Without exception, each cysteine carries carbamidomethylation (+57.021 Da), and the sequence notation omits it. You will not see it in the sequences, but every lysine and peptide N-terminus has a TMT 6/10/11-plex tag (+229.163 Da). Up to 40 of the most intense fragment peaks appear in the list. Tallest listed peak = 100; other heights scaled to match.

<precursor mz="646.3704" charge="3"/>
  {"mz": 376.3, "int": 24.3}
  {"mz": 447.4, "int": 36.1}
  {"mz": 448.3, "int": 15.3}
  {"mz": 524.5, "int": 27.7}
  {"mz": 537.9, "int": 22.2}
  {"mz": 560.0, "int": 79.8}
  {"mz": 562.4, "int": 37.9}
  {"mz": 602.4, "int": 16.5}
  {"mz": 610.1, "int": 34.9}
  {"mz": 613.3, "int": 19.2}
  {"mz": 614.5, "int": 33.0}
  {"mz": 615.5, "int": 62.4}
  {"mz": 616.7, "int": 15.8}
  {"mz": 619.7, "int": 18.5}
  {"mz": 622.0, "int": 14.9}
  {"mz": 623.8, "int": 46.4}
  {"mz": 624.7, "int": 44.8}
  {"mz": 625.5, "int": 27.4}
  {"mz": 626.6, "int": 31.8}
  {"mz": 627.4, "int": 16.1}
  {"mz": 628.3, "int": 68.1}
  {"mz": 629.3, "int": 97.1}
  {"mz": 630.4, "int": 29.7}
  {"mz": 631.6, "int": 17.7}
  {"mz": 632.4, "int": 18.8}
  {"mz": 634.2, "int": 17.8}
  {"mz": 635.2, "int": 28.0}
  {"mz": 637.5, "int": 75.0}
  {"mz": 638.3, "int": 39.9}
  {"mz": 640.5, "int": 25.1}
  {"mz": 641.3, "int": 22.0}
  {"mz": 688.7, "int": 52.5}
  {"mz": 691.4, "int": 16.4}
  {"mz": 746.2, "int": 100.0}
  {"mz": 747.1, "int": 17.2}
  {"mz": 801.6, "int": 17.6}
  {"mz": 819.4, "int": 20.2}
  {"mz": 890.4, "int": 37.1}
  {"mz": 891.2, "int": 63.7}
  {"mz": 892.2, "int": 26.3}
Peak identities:
- 376.3: y1
- 447.4: y2
- 562.4: y3
- 691.4: y4
- 819.4: y5
- 890.4: y6
- 632.4: y10++
- 524.5: b6++
- 560.0: b7++
- 623.8: b8++
- 688.7: b9++
- 746.2: b10++
- 640.5: precursor-H2O+++
Peptide matches: {"KSNSTAAQEDAK": 0.99}
Modified residues: only the fixed ones
Calculated monoisotopic mass: 1936.0834 Da
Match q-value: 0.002
Source protein: Zinc finger protein 185 (ZNF185, O15231)
Protein positions: 387-398
Precursor neutral mass: 1936.089 Da
Order not fixed by the main ion series: K1-S2, N3-A6

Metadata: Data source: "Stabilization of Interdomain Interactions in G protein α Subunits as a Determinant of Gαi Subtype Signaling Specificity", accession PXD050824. Derived from Homo sapiens. Protein digestion was performed with trypsin. These are CID spectra acquired on Orbitrap Fusion. Fragments were measured at unit resolution, so match them within 0.5 m/z.